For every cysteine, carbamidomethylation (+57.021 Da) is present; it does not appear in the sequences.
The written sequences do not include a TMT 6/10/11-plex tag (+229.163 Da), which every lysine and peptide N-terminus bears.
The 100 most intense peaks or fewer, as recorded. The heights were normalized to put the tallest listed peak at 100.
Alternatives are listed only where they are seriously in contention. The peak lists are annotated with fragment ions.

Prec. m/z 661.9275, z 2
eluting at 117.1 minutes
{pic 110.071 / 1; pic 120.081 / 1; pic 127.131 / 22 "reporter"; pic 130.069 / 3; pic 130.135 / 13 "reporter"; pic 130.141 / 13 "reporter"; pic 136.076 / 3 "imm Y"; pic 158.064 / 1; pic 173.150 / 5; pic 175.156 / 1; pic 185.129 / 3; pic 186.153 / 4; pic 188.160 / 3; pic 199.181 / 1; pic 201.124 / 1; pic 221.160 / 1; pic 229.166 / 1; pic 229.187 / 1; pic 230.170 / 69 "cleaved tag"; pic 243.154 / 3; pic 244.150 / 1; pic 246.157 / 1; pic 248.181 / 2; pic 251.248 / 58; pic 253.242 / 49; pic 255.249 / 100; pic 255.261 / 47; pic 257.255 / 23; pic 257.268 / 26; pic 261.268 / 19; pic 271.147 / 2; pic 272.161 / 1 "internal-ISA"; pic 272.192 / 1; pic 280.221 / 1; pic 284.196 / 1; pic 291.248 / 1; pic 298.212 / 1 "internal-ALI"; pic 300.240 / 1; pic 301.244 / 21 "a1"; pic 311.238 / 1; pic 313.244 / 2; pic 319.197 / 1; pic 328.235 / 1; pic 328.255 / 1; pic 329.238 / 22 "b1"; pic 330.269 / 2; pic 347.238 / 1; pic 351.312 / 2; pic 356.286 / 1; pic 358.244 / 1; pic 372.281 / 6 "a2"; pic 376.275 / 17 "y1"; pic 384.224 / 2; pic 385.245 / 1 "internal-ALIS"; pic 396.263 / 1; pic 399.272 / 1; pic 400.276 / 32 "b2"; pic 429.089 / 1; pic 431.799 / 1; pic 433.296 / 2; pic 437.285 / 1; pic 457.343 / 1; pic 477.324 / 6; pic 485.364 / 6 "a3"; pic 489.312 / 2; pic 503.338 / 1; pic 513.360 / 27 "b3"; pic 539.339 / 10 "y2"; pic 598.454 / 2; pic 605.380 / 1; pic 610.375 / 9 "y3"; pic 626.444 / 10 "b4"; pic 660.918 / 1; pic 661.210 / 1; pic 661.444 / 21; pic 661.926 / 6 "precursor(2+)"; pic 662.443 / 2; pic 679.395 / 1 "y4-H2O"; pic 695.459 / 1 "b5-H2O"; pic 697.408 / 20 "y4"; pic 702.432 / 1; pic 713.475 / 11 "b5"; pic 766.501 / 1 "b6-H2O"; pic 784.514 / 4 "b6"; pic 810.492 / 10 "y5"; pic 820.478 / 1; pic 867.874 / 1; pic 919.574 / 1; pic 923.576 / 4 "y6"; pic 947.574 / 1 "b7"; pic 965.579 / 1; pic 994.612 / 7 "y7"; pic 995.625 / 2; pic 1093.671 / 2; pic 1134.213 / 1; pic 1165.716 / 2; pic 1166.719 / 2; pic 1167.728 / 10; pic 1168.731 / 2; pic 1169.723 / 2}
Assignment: VALISAYK
Chance of being right: 0.99
Mods: only the fixed ones; Formula: C57[13C]8H109N11[15N]2O15; From protein: Annexin (A0A3Q2DJ31); Measured neutral mass: 1321.840 Da

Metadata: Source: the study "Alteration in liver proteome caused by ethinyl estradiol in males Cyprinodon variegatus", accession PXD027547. The sample was taken from Cyprinodon variegatus. Digestion enzyme: trypsin. The instrument used was LTQ Orbitrap Elite.